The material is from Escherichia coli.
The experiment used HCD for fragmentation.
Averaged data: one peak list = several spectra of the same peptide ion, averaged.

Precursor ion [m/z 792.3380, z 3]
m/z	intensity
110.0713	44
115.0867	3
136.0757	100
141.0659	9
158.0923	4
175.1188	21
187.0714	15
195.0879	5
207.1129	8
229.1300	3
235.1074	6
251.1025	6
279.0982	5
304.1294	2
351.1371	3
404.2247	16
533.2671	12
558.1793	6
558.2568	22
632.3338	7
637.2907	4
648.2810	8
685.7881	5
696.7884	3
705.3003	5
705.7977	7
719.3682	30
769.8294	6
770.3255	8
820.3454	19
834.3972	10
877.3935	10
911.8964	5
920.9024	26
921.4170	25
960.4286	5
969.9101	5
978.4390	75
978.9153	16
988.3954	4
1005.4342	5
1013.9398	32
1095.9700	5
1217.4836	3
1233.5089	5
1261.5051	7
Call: ADYADSLTENGTHGSDSVESAAR plus a sodium ion in place of a proton (+21.982 Da), site not determined
Estimated confidence: 99%
Protein: Nucleoside diphosphate kinase (ndk, P0A763)
Fragment assignments:
Y immonium: 136.0757
y10+: 978.4390
H immonium: 110.0713
y7+: 719.3682
y9+: 921.4170
y11++: 558.2568
y1+: 175.1188
y16++: 820.3454
y4+: 404.2247
b2+: 187.0714
y5+: 533.2671
y8+: 834.3972
y15++ isotope: 770.3255
int YA-CO: 207.1129
y6+: 632.3338
int DY-CO: 251.1025
y15++: 769.8294
int YA: 235.1074
y18-NH3++: 911.8964
y10-H2O+: 960.4286
int DY: 279.0982
int HG: 195.0879
y13++: 637.2907
b9+: 988.3954
y1-NH3+: 158.0923
y2-NH3+: 229.1300